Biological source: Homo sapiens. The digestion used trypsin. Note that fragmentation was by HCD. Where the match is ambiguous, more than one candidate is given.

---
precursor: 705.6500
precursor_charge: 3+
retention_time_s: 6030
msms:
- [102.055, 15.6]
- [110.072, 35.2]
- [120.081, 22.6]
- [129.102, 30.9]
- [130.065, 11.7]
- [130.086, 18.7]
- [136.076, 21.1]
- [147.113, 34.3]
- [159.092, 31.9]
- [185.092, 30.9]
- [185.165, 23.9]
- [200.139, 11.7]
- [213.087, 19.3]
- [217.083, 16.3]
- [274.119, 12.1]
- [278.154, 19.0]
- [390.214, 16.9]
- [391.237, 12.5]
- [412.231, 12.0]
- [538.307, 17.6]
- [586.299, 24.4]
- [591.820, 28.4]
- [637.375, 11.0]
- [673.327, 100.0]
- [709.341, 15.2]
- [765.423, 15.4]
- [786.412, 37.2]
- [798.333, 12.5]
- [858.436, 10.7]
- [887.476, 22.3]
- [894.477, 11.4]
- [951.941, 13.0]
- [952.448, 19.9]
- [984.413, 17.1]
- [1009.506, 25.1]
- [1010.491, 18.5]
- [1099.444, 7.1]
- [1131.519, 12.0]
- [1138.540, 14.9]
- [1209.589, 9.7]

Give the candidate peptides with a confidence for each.
DPGYDHLWDETLSSSHQK
Probability correct: 99%
Also possible: none found

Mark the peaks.
102.06: Imm-E; 110.07: Imm-H; 129.10: y1-18; 130.09: y1-17; 136.08: Imm-Y; 147.11: y1; 159.09: Imm-W; 185.09: a2; 213.09: b2; 412.23: y3; 586.30: y5; 673.33: y6; 786.41: y7; 798.33: b7; 951.94: y16^2; 952.45: y16^2 iso1; 984.41: b8; 1099.44: b9; 1131.52: y10
Likely also present: LVHDKELAAEDEQVFLMK (3+), giving 278.15: y2; 391.24: y3; 538.31: y4; 637.38: y5; 894.48: y7; 1009.51: y8; 1138.54: y9; 1209.59: y10